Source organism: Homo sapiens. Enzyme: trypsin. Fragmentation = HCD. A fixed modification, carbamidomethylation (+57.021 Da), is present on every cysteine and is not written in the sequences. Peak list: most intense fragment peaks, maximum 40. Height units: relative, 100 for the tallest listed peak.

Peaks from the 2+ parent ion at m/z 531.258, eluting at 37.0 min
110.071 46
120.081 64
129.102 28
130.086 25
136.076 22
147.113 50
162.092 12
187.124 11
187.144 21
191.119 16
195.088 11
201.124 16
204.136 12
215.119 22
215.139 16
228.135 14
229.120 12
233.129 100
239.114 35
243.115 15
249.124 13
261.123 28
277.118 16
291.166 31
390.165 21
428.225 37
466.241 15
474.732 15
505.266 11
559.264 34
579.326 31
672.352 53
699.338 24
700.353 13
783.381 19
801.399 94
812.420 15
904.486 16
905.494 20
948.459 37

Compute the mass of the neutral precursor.
1060.501 Da, where the mass equals 2 times (m/z − 1.00728).

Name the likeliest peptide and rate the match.
(+42.01)-AFELMHSGK
Match confidence: 0.99

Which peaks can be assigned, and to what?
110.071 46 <imm. H>
120.081 64 <imm. F>
129.102 28 <y1-H2O>
130.086 25 <y1-NH3>
136.076 22 <?>
147.113 50 <y1>
162.092 12 <?>
187.124 11 <?>
187.144 21 <?>
191.119 16 <?>
195.088 11 <?>
201.124 16 <?>
204.136 12 <y2>
215.119 22 <?>
215.139 16 <?>
228.135 14 <?>
229.120 12 <?>
233.129 100 <a2>
239.114 35 <?>
243.115 15 <b2-H2O>
249.124 13 <internal-FE-CO>
261.123 28 <b2>
277.118 16 <internal-FE>
291.166 31 <y3>
390.165 21 <b3>
428.225 37 <y4>
466.241 15 <?>
474.732 15 <y8^2+>
505.266 11 <?>
559.264 34 <y5>
579.326 31 <?>
672.352 53 <y6>
699.338 24 <?>
700.353 13 <?>
783.381 19 <y7-H2O>
801.399 94 <y7>
812.420 15 <?>
904.486 16 <?>
905.494 20 <?>
948.459 37 <y8>

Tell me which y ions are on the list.
y1, y2, y3, y4, y5, y6, y7 and y8.